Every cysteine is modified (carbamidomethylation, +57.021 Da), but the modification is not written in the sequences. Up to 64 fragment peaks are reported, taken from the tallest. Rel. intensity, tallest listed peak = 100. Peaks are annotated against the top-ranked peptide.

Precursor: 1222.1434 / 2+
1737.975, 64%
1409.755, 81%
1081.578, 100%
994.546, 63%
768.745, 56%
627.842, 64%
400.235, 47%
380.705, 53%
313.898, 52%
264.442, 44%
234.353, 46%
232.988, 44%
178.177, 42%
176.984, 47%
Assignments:
  400.24 y3
  994.55 y9
  1081.58 y10
  1409.76 y13
Leading candidate: YETSLLDLVQSLSPNSAPKPQR (confidence 60%)

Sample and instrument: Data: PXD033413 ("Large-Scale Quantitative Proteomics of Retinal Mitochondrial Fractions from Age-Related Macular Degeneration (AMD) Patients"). The analysed material came from Homo sapiens. Digestion protease: trypsin. Source instrument: Orbitrap Fusion Lumos.